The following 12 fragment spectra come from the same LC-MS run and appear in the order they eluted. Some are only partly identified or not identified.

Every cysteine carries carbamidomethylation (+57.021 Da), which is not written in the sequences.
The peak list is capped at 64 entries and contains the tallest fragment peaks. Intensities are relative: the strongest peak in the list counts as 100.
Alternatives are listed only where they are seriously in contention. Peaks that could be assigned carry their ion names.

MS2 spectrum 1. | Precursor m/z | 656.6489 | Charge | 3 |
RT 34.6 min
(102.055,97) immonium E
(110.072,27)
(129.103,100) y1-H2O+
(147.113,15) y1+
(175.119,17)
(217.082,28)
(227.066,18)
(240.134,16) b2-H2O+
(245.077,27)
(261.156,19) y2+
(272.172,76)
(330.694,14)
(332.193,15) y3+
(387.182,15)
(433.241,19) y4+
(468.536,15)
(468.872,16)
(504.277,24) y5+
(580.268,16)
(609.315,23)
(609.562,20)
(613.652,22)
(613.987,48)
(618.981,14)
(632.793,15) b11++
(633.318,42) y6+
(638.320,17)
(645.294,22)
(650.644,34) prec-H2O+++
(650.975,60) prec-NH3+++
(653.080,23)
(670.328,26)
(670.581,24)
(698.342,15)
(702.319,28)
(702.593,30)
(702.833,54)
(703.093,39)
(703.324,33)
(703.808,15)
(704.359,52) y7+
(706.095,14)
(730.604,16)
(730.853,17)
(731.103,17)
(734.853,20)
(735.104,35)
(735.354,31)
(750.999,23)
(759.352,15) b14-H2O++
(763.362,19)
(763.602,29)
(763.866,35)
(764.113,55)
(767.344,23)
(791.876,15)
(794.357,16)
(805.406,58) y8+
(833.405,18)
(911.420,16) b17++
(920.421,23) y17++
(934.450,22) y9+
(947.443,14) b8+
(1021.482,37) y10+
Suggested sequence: KEETKEMASETAEATANK - 0.99
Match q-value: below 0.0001; Order taken from the database: E2-A8

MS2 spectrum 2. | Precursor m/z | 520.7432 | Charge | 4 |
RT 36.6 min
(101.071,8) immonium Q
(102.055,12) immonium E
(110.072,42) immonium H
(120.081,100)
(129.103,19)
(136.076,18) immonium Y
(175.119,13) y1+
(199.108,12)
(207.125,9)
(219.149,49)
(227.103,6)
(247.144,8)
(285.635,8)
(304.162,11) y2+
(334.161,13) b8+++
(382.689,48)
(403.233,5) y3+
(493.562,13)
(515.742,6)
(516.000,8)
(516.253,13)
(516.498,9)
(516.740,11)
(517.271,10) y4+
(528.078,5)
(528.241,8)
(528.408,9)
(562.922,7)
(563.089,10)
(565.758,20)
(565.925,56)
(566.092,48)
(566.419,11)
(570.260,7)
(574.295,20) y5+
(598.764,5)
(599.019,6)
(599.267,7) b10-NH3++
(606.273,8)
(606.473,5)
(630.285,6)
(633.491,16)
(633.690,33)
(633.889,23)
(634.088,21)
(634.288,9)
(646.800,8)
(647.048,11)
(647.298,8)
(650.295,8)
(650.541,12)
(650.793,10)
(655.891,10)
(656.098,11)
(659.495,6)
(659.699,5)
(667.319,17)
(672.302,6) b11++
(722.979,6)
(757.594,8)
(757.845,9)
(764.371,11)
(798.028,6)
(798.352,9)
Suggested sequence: HYDDQGRKVDEYGNVER - 0.90
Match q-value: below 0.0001; Order taken from the database: H1-K8, V9-E11

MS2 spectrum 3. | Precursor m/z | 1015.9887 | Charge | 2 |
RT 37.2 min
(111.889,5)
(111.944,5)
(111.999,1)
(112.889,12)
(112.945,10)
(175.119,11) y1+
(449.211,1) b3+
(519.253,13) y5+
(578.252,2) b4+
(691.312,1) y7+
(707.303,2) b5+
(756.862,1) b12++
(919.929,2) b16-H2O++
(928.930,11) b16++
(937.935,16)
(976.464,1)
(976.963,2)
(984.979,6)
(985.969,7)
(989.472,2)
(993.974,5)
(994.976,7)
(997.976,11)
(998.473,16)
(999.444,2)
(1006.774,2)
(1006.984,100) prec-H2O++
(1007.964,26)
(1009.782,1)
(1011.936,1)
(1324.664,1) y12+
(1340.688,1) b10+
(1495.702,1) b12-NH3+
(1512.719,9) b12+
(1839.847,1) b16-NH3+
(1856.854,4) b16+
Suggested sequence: YREEELHNLRGDGTGER - 0.90
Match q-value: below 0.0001; Order taken from the database: Y1-E3, L6-R10, G11-D12, G13-E16

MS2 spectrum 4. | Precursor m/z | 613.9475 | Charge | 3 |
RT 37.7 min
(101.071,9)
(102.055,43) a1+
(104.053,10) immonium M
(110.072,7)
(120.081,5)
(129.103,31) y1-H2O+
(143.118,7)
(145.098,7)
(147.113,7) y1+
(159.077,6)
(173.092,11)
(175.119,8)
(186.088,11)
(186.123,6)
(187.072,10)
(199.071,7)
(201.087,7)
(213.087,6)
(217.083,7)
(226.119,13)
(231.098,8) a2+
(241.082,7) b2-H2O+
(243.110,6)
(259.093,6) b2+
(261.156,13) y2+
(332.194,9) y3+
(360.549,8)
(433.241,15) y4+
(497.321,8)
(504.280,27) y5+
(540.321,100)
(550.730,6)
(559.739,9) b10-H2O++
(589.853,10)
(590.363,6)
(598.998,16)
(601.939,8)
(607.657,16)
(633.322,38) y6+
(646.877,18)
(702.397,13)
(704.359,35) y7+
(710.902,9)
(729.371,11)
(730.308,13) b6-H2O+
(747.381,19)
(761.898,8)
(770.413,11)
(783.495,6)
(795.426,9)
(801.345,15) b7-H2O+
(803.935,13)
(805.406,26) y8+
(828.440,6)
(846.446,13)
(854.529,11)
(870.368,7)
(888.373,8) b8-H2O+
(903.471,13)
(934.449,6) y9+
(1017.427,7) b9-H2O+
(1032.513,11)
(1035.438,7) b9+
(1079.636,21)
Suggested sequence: EETKEMASETAEATANK - 0.99
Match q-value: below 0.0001; Order taken from the database: T3-S8

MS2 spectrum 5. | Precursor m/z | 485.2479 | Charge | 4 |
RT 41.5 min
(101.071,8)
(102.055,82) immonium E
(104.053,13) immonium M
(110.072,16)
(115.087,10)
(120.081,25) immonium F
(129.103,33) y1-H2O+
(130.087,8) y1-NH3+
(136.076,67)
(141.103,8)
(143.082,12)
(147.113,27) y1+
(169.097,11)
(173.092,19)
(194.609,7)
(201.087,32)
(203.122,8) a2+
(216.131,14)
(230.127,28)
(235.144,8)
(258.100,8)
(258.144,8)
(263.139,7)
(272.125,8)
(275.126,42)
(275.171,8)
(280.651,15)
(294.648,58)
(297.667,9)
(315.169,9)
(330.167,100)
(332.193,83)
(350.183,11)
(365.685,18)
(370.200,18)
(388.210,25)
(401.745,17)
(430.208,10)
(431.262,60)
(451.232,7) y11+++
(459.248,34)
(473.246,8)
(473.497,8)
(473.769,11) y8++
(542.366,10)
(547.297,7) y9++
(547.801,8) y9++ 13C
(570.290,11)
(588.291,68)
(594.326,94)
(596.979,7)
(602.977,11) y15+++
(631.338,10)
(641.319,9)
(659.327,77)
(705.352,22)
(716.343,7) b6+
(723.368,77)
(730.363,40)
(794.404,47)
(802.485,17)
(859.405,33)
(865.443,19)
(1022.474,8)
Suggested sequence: MVREAEEFAEEDKKVK - 0.90
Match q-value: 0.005; Order taken from the database: V2-A5, A9-V15
Likely co-fragmented peptide: HHLAEAAEYVGQK [z=3] - b2+ 275.13, y2+ 275.17, y3+ 332.19, b3+ 388.21, y4+ 431.26, b4+ 459.25, b5+ 588.29, y5+ 594.33, b6+ 659.33, y6+ 723.37, b7+ 730.36, y7+ 794.40, b8+ 859.41, y8+ 865.44, b9+ 1022.47

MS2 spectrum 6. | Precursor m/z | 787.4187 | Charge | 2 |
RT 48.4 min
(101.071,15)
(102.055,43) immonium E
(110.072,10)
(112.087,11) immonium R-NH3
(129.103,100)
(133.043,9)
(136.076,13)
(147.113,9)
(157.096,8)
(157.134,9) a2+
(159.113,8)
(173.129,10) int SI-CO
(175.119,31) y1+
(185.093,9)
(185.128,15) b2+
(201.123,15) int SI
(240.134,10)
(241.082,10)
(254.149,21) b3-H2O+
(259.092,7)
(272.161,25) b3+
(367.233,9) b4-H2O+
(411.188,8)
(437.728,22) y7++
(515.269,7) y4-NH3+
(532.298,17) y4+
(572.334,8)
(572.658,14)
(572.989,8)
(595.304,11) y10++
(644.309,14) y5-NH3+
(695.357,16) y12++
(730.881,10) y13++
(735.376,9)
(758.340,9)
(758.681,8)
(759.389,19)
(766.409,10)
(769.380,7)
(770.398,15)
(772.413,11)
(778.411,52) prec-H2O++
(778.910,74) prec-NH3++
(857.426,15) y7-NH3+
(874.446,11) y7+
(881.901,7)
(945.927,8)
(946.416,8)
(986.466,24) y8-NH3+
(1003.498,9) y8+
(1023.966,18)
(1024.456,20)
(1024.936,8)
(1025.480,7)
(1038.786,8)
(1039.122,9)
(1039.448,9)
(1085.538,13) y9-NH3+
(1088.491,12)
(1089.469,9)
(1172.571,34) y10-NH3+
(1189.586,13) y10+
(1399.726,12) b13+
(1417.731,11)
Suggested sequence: LASISVENVESNRR - 0.99
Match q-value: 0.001; Order taken from the database: S5-V6, N8-E10, S11-R13

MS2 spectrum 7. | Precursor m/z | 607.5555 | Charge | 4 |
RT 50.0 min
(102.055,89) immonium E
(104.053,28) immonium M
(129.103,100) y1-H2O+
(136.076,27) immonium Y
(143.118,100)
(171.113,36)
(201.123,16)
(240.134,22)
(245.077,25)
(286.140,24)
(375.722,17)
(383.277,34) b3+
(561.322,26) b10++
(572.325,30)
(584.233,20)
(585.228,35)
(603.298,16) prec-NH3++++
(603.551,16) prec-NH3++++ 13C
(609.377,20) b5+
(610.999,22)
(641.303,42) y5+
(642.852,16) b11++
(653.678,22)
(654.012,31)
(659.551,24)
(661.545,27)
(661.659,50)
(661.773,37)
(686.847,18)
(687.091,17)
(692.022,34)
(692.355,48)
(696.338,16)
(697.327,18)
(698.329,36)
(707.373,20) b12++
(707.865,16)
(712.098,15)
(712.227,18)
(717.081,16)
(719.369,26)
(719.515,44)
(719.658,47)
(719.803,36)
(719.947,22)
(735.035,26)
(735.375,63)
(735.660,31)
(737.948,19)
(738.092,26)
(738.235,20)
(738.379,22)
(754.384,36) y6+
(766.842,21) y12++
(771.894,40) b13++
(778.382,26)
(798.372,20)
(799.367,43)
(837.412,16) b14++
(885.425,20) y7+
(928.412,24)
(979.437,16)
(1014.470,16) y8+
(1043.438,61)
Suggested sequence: RLLPEKGTPEYEEMINNHEK - 0.90
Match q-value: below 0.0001; Order taken from the database: R1-L3, P4-E5, K6-T8, P9-E10, N16-K20

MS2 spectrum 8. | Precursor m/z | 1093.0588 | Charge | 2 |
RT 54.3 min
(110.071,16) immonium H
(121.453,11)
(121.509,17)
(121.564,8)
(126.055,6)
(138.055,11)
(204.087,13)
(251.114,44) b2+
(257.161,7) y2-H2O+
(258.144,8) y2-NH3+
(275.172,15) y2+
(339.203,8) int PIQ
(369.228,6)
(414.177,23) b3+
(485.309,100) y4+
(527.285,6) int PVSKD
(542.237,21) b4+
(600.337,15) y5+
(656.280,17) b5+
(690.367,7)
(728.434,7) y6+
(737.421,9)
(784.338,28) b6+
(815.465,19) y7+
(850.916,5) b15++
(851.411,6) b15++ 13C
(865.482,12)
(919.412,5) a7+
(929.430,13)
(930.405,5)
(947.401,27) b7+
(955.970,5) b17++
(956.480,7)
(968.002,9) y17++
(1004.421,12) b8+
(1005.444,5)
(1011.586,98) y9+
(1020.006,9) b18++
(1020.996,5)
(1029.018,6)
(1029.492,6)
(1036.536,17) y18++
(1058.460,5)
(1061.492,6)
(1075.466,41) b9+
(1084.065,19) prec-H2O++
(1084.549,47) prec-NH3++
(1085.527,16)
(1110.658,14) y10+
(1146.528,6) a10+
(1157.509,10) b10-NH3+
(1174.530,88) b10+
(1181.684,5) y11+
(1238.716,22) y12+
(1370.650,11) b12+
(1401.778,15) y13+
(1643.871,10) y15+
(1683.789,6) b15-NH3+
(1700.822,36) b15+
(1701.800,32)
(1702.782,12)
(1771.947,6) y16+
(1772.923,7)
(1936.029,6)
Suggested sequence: [Acetyl]-AHYQNQYGAVPVSKDPIQK - 0.99
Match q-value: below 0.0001; Order taken from the database: P11-V12, P16-I17

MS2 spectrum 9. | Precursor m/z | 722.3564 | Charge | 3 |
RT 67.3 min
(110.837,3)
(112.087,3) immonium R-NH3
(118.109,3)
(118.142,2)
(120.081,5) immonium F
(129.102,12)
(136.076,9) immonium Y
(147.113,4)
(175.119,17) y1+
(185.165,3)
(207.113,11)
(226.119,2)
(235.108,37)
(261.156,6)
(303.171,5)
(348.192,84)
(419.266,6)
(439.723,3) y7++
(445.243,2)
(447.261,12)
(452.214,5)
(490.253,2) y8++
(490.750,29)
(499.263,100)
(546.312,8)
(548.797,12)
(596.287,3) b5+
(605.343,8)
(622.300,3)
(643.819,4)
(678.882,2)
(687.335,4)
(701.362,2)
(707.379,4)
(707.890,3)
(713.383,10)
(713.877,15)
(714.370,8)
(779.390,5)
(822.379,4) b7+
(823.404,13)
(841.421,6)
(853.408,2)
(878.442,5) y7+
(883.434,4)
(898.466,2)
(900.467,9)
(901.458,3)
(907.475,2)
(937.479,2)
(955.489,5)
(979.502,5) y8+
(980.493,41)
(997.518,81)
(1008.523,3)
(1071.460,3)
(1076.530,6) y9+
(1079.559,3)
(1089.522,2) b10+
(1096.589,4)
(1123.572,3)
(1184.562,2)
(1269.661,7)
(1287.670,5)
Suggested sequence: FHDPVPEPVAPTPVEYQSR - 0.60

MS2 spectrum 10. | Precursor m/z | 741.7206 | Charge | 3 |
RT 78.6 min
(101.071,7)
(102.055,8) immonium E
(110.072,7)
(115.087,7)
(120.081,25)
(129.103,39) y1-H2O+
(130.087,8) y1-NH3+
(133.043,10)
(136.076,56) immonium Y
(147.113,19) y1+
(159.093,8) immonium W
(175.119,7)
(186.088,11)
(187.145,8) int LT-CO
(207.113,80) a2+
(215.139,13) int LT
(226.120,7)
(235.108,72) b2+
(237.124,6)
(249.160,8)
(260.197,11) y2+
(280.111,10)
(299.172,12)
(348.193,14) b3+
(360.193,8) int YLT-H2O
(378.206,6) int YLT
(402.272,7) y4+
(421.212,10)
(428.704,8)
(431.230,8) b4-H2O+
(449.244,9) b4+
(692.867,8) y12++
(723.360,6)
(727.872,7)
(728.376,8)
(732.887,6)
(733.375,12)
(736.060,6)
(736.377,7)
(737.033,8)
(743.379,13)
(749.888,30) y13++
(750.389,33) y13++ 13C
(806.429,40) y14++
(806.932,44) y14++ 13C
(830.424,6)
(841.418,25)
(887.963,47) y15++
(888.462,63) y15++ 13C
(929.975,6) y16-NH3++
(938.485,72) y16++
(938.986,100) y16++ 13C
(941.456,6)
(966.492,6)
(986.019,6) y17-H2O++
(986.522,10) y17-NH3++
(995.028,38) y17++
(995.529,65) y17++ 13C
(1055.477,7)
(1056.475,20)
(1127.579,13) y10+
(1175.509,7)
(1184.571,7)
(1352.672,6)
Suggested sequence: AYLTYLNTRPPSWEEAAIK - 0.99
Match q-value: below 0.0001; Order taken from the database: A1-Y2, T8-R9, P10-E15

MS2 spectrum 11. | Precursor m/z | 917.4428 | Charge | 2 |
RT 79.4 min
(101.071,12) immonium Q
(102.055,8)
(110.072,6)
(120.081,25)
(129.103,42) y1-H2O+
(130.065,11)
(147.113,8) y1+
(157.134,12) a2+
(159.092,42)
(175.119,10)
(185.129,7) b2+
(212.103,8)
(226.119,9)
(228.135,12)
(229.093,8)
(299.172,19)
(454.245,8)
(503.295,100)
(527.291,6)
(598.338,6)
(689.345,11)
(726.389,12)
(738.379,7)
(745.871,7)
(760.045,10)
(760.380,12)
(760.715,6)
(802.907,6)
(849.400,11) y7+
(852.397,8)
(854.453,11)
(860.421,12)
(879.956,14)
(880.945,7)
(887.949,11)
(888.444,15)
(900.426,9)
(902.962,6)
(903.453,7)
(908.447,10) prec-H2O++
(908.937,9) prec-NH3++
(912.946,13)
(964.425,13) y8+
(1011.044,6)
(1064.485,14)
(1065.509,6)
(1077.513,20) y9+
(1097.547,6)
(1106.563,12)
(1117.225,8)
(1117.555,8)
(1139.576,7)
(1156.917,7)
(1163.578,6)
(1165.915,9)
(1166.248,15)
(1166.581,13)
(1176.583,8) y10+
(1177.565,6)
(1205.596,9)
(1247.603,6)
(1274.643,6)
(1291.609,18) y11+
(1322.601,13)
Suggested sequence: AISDGVDVLDCPVQMSK - 0.90
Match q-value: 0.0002; Order taken from the database: A1-I2, S3-V6, C11-S16

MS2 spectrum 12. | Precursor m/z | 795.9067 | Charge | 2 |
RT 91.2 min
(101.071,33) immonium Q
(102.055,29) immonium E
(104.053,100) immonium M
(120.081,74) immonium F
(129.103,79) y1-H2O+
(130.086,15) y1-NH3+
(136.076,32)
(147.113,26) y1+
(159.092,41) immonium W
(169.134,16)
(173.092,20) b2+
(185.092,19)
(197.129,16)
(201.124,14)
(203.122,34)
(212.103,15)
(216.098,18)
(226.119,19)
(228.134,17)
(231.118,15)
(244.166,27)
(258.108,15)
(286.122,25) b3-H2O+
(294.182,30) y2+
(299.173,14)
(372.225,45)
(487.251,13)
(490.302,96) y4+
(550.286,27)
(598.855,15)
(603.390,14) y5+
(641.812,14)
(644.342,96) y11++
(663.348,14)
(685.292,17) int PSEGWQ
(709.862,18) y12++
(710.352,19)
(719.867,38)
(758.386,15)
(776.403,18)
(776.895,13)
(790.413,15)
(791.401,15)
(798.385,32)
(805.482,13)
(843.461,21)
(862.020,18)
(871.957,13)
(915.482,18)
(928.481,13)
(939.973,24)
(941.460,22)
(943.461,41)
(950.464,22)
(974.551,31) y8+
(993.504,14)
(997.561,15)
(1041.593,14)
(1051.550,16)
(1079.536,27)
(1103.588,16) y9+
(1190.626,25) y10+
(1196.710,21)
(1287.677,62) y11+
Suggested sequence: ATMPSEGWQIPVFK - 0.99
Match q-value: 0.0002; Order taken from the database: A1-T2, G7-Q9, P11-V12
Likely co-fragmented peptide: RFYLAGNQEQEFLQYQPQK [z=3] - y3+ 372.23, y5+ 663.35, y6+ 791.40, b9+ 1079.54

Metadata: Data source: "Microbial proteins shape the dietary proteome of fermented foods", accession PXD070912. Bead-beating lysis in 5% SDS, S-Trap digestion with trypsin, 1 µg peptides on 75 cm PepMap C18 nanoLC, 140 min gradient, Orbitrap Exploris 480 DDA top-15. Sample conditions: material: tempeh; extract: SDS lysate, S-Trap tryptic peptides. Enzyme used for proteolysis: trypsin. MS instrument: Orbitrap Exploris 480 | fragmentation: HCD.